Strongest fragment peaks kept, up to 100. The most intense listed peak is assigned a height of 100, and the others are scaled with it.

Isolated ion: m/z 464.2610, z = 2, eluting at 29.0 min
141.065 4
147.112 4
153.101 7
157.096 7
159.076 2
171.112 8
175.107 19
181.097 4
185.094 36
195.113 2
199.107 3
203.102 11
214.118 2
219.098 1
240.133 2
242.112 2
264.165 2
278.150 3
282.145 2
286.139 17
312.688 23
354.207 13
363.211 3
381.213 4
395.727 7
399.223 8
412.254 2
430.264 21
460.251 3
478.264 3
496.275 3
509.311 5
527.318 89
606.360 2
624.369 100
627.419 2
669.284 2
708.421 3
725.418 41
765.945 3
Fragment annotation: 147.11 y1+, 430.26 y4+, 527.32 y5+, 264.17 y5++, 624.37 y6+, 312.69 y6++, 725.42 y7+, 363.21 y7++, 203.10 b2+, 412.25 y4-H2O+, 509.31 y5-H2O+, 606.36 y6-H2O+, 354.21 y7-H2O++, 185.09 b2-H2O+, 286.14 b3-H2O+, 175.11 a2+, 171.11 int TP-CO, 181.10 int TP-H2O, 195.11 int PP, 199.11 int TP, 282.15 int PPS, 381.21 int PPSV, 478.26 int PPPSV
Candidates:
1. TTTPPPSVK (confident, 99%)
PTMs: none
Calculated monoisotopic mass: 926.5073 Da
Intensity explained: 87%
Cleavages seen: 5 of 8
Neutral mass: 926.507 Da
Residues whose order the peaks leave open: P6-V8

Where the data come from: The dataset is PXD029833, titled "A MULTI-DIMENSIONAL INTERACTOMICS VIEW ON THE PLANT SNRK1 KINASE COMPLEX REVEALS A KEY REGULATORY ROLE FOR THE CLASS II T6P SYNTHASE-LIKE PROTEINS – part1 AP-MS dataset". The specimen is from Arabidopsis thaliana. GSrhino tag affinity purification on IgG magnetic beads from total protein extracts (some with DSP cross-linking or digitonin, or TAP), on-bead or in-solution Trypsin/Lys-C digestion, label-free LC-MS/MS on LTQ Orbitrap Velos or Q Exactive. Proteins were digested with trypsin.